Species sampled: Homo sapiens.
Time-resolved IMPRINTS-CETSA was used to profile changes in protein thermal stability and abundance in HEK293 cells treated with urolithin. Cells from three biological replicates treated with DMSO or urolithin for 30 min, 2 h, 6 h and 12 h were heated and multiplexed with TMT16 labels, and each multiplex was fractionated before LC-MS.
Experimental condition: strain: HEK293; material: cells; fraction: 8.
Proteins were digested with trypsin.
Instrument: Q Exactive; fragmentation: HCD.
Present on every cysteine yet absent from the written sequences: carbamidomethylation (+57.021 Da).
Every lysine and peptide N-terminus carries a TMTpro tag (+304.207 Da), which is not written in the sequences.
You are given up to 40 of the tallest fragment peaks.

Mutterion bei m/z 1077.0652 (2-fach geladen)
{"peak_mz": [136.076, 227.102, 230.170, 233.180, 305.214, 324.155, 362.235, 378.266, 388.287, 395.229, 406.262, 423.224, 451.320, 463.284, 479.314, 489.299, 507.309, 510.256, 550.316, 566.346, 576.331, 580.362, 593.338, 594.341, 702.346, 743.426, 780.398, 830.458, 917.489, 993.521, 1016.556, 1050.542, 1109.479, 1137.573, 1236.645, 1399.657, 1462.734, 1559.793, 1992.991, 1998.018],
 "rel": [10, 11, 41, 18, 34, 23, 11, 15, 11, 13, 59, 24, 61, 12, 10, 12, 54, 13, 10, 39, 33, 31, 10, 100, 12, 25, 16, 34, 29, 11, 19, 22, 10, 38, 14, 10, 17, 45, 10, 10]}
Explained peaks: 451.320: y1 | 580.362: y2 | 743.426: y3 | 830.458: y4 | 993.521: y5 | 1050.542: y6 | 1137.573: y7 | 1236.645: y8 | 1462.734: y10 | 1559.793: y11 | 780.398: y11++ | 406.262: b1 | 507.309: b2 | 594.341: b3 | 917.489: b6 | 1016.556: b7 | 489.299: b2-H2O | 576.331: b3-H2O | 378.266: a1 | 479.314: a2 | 566.346: a3 | 227.102: int. PE | 324.155: int. PPE | 423.224: int. PPEV | 510.256: int. PPEVS | 136.076: Imm-Y | 305.214: tag ion
Plausible peptides:
1) TTSPPEVSGYSYEK 0.99
Chemical formula: C84[13C]14H151N17[15N]4O32
Monoisotopic mass: 2152.1185 Da
Matched intensity: 82%
Backbone bonds with an ion: 12 of 13
Protein: Microtubule-associated protein 1B (MAP1B, P46821)
Position in protein: 1963-1976
Residues the ladder does not order: P5-E6